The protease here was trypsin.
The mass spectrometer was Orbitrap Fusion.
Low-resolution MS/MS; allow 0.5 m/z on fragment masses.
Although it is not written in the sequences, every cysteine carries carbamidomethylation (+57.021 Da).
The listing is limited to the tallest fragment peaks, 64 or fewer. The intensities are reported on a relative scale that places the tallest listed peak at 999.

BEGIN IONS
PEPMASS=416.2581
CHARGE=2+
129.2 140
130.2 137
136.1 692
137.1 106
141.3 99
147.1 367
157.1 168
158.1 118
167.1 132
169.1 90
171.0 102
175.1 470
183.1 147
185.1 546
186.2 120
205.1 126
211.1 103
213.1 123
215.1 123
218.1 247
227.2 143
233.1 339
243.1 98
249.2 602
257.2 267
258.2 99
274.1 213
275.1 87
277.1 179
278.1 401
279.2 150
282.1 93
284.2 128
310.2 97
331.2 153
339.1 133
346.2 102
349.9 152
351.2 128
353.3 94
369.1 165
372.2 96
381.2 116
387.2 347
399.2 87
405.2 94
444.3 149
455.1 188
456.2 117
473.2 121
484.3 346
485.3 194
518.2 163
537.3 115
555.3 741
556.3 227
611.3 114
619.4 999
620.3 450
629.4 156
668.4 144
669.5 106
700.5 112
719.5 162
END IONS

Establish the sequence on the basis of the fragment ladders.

The precursor's neutral mass is 830.502 Da, given m/z 416.2581 and charge 2+.

Beginning at water plus a proton (19.018), read the y ions from the C-terminus:
y1 175.1: +156.1 = R
y2 274.1: +99.0 = V
y3 387.2: +113.1 = L/I
y4 484.3: +97.1 = P
y5 555.3: +71.0 = A
y6 668.4: +113.1 = L/I
Last y -> MH+ (whole peptide): 163.1 = Y

Sequence matched: YLAPLVR (theoretical mass 830.501 Da). The ladders do not distinguish L from I.

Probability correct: 0.99
Peak labels: 175.1 (y1) | 249.2 (a2) | 274.1 (y2) | 277.1 (b2) | 278.1 (y5++) | 387.2 (y3) | 484.3 (y4) | 555.3 (y5) | 556.3 (y5 isotope) | 668.4 (y6)